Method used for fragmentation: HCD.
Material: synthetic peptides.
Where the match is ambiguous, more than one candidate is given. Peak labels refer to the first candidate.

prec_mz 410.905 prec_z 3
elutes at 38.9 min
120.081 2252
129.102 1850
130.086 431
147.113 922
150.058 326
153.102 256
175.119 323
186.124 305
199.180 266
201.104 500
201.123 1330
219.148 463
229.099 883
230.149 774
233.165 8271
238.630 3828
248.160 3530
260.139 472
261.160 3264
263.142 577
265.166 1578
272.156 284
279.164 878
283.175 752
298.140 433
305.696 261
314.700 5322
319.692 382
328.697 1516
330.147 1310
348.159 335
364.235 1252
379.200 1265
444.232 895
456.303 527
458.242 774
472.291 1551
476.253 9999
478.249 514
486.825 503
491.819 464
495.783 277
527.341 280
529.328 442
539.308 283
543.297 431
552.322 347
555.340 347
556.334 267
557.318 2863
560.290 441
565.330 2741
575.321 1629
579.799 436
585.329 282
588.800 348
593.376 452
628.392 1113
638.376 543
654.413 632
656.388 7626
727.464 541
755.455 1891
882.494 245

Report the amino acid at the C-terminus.
Lysine, written K.

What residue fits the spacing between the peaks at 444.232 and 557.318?
Difference 113.086, in line with leucine or isoleucine (L/I) (residue mass 113.084).

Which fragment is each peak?
y4	476.253
b5	656.388
y4++	238.630
y2	248.160
b4	557.318
y9++	565.330
b6	755.455
y1-H2O	129.102
y5	575.321
y8++	472.291
b5++	328.697
int(PMT)	330.147
y3	379.200
a5	628.392
y1	147.113
b3	444.232
int(PM)	229.099
b4++	279.164
y4-H2O	458.242
y2-H2O	230.149
b5-H2O	638.376
a6	727.464
int(PM-CO)	201.104
a2	260.139
a4	529.328
y1-NH3	130.086
b5-H2O++	319.692
int(WRIV)	555.340
b4-H2O	539.308

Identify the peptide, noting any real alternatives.
TWRIVVPMTK - 0.99

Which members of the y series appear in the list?
y1, y2, y3, y4, y5, y8 and y9.